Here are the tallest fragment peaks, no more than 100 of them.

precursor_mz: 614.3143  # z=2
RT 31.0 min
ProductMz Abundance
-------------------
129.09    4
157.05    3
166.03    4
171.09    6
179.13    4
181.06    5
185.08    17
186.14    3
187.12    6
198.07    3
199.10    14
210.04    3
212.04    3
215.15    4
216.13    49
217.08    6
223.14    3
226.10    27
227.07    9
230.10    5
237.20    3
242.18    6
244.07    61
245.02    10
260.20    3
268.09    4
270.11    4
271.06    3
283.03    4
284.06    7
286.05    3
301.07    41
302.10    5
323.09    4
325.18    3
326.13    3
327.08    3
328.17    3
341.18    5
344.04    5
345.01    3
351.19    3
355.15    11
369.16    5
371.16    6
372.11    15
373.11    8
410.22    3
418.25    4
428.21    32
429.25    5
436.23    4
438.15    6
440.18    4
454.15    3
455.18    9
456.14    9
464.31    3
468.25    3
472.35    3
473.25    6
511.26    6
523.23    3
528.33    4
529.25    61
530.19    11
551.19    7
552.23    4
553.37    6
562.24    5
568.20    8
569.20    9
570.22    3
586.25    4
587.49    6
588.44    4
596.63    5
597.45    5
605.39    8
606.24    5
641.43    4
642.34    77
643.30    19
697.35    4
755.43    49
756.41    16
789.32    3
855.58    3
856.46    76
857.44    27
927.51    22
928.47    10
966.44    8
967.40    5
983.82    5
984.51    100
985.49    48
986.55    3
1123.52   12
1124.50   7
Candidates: {"NEGATLITGGER[Label:13C(6)15N(4)]": "confident"}
Mods: a heavy SILAC label on R12 | Chemical formula: C43[13C]6H84N12[15N]4O20 | Share of listed intensity explained: 74% | Cleavages seen: 9 of 11 | Residues the ladder does not order: N1-E2, G10-E11
Interpreted peaks:
185.08	y1
216.13	a2
226.10	b2-H2O
244.07	b2
283.03	b3-H2O
284.06	b3-NH3
301.07	b3
355.15	b4-NH3
371.16	y3
372.11	b4
410.22	y4-H2O
428.21	y4
429.25	y4 isotope
455.18	b5-H2O
456.14	b5-NH3
473.25	b5
511.26	y5-H2O
529.25	y5
530.19	y5 isotope
568.20	b6-H2O
569.20	b6-NH3
570.22	b6-NH3 isotope
586.25	b6
605.39	p-H2O(2+)
642.34	y6
643.30	y6 isotope
755.43	y7
756.41	y7 isotope
856.46	y8
857.44	b9
927.51	y9
928.47	y9 isotope
966.44	y10-H2O
984.51	y10
985.49	y10 isotope

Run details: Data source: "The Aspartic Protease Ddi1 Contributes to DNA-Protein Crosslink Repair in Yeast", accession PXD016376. The sample was taken from Saccharomyces cerevisiae. Chromatin pellets in 8 M urea, reduced/alkylated, Benzonase plus LysC then trypsin digestion, C18 desalting; 50 cm C18 nano-LC (nLC1000) on Orbitrap Fusion, HCD/EThcD fragmentation, ion-trap MS/MS, SILAC quantification. Conditions of this sample: material: chromatin fraction. The protease used was trypsin. Precursors were fragmented using HCD; instrument: Orbitrap Fusion. Fragment masses are of low resolution, good to about 0.5 m/z.